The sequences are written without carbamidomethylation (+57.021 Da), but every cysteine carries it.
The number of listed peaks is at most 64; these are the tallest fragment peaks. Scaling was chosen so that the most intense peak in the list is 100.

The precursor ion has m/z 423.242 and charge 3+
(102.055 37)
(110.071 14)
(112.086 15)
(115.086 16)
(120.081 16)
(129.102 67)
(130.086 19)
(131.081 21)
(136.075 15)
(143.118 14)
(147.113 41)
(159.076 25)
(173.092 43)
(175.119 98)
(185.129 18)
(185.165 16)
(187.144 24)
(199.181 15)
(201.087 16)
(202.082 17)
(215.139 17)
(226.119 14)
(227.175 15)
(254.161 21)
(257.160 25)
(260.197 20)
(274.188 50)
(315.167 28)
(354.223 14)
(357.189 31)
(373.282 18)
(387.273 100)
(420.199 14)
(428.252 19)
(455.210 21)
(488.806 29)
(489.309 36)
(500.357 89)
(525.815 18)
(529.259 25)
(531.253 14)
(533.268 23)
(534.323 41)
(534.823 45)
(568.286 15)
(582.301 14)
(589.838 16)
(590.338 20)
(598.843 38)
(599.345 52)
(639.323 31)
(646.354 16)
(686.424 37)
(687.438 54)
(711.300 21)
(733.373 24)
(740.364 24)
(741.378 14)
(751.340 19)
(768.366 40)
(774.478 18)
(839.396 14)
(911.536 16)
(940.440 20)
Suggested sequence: AERPQGELLVR - 0.99
Modifications: none
Chemical formula: C54H94N18O17
Explained intensity: 53%
Backbone bonds with an ion: 9 of 10
Observed mass: 1266.704 Da
Order not shown by the fragments: P4-Q5
Assigned peaks: y1 at 175.12, y2 at 274.19, y3 at 387.27, y4 at 500.36, y6 at 686.42, y8 at 911.54, y9++ at 534.32, y10++ at 598.84, b2 at 201.09, b3 at 357.19, b5 at 582.30, b6 at 639.32, b7 at 768.37, y2-NH3 at 257.16, y10-H2O++ at 589.84, b7-NH3 at 751.34, a2 at 173.09, internal LL-CO at 199.18, internal PQ at 226.12, internal LL at 227.18, internal RP at 254.16, Imm-E at 102.06, Imm-R-NH3 at 112.09, y9++ iso1 at 534.82, y10-H2O++ iso1 at 590.34, y10++ iso1 at 599.35

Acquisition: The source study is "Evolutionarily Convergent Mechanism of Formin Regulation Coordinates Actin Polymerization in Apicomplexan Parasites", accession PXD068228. Derived from Toxoplasma gondii ME49. Sample details: strain: ME49; extract: in-gel tryptic digest. Digestion was done with trypsin. MS/MS acquired on Orbitrap Eclipse.